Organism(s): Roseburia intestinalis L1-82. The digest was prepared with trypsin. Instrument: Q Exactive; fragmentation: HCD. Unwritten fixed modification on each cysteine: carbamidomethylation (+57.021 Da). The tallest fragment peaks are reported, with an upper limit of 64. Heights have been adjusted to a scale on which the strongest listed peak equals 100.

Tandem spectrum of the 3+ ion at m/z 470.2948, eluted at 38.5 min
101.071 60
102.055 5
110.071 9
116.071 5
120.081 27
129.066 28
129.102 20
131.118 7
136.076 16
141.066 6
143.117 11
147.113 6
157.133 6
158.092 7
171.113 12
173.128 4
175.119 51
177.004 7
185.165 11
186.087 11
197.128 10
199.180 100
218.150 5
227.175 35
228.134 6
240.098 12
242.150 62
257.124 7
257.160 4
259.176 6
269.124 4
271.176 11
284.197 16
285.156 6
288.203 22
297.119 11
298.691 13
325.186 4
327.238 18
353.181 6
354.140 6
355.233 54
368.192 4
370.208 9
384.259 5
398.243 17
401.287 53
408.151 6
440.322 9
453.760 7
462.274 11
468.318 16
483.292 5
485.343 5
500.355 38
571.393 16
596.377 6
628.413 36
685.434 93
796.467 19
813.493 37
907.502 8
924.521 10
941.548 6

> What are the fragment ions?
y1 at 175.119, y2 at 288.203, y3 at 401.287, y4 at 500.355, y5 at 571.393, y6 at 628.413, y7 at 685.434, y8 at 813.493, y9 at 941.548, b2 at 227.175, b3 at 284.197, b4 at 355.233, b5 at 468.318, b6 at 596.377, y1-NH3 at 158.092, y2-NH3 at 271.176, y3-NH3 at 384.259, y8-NH3 at 796.467, y9-NH3 at 924.521, a2 at 199.180, a4 at 327.238, a5 at 440.322, internal GA at 129.066, internal IG-CO at 143.117, internal IG at 171.113, internal QG at 186.087, internal GAV at 228.134, internal LQ at 242.150, internal QQ at 257.124, internal GGAV at 285.156, internal LQQ at 370.208, imm. Q at 101.071

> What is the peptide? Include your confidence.
IIGALQQGGAVLLR
Chance of being right: 0.99
Not ruled out: n/a

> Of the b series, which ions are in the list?
b2, b3, b4, b5 and b6.

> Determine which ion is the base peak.
m/z 199.180 is assigned as a2, that is, the first 2 residues (II), charge 1+, minus CO.

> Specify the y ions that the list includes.
y1, y2, y3, y4, y5, y6, y7, y8 and y9.

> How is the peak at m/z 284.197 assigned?
The peak at m/z 284.197 is b3: the first 3 residues (IIG), charge 1+.